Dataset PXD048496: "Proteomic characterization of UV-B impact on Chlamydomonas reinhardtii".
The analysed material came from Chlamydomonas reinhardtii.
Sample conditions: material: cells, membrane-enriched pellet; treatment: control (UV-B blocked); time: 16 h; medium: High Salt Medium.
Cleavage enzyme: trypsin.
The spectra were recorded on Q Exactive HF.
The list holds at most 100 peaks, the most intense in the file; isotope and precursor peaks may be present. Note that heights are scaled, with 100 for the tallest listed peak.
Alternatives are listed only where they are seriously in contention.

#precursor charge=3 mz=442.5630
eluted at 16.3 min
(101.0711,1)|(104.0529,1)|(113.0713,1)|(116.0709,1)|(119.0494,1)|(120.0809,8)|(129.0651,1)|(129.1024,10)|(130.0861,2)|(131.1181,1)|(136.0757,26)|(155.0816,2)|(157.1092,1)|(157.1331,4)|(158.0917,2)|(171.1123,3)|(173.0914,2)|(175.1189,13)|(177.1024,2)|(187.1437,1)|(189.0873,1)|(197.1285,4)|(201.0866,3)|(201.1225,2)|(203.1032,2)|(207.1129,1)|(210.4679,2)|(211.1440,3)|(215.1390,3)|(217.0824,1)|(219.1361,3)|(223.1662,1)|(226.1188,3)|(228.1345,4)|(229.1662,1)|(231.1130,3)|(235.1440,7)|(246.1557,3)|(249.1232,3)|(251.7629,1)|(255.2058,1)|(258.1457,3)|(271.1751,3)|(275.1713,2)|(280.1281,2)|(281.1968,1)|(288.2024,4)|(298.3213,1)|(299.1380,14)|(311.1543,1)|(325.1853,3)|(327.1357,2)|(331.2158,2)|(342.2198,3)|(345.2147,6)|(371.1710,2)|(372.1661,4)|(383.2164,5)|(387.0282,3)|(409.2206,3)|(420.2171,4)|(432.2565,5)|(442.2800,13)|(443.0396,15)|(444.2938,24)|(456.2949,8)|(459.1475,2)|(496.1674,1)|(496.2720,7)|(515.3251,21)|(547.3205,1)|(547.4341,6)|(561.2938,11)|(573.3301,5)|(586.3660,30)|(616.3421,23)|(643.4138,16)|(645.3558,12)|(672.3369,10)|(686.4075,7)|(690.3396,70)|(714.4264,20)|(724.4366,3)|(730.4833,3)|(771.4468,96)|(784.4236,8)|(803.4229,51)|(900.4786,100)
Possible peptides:
#1 YYVPIEEKER - 99%
Calculated mass: 1324.6663 Da | Precursor mass error: +0.6 ppm | Share of listed intensity explained: 41% | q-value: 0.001 | Source protein: AP complex subunit sigma (CHLRE_07g324600v5, A8I7J8) | Location: 19-28 | Measured neutral mass: 1324.667 Da | Order not fixed by the main ion series: K8-E9
Peak annotations: y1+ +R at 175.1189, y3+ +KE at 432.2565, y4+ +E at 561.2938, y5+ +E at 690.3396, y6+ +I at 803.4229, y7+ +P at 900.4786, b2+ +YY at 327.1357, y1-H2O+ at 157.1092, y1-NH3+ at 158.0917, y5-H2O+ at 672.3369, a2+ at 299.1380, internal VP at 197.1285, internal PI at 211.1440, internal EK at 258.1457, immonium Y at 136.0757